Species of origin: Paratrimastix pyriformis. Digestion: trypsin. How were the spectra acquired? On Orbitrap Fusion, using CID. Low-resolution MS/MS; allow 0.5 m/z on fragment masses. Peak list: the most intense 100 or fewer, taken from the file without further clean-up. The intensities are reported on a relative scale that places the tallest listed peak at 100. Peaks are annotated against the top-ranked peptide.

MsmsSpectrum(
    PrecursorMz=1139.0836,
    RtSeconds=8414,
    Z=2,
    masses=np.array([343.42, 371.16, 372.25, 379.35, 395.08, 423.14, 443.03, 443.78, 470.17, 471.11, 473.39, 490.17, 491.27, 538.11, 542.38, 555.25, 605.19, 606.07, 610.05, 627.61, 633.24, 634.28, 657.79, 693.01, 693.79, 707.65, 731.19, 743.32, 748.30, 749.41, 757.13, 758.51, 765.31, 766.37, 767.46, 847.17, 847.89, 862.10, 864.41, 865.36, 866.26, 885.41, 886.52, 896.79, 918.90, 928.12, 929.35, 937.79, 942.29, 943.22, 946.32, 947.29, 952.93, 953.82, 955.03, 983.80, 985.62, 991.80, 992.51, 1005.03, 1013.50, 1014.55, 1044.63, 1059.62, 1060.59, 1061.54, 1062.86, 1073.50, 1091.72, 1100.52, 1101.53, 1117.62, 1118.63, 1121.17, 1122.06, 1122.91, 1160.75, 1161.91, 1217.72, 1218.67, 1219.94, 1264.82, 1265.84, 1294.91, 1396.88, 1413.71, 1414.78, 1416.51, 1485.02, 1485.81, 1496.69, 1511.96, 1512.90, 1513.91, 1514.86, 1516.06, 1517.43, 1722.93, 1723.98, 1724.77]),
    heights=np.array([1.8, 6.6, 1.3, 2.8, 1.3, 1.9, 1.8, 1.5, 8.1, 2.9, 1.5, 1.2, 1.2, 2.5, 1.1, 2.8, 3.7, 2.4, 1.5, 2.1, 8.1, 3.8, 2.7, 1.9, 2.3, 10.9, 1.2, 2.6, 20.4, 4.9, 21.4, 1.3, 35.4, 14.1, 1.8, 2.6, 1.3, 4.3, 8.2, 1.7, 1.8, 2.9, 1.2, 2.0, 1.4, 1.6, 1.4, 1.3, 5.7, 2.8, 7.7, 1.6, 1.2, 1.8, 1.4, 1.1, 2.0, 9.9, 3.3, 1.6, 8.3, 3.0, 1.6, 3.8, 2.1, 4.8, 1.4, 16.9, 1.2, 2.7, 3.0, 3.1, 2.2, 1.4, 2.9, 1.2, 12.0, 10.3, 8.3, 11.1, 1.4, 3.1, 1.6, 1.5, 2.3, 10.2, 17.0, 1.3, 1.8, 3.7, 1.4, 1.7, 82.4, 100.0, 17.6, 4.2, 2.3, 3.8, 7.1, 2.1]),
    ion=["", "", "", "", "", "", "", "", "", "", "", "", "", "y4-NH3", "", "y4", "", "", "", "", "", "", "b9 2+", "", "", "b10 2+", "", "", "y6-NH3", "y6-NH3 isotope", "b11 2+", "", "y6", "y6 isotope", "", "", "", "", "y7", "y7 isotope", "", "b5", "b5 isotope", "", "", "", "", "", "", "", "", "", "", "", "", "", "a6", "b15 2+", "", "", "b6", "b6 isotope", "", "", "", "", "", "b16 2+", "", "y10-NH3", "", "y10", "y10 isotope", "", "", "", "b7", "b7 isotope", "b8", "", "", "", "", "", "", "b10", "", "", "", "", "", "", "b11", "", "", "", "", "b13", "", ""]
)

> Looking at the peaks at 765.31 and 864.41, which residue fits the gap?
The gap amounts to 99.10; the matching residue is valine (V) at residue mass 99.07.

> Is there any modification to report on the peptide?
Yes, report a TMT 6/10/11-plex tag on the N-terminus and carbamidomethylation on C14.

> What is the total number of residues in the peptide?
Number of residues: 17.

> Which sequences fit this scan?
(tmt)-IFHEEQFGPVVPIC(cam)VYN
ID confidence: 99%
Could also be: none found

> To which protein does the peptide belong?
Succinate-semialdehyde dehydrogenase, mitochondrial (PAPYR_1330, A0ABQ8UZC9), residues 439 to 455; it is shared, with other genes numbering 1.

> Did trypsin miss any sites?
Zero missed sites.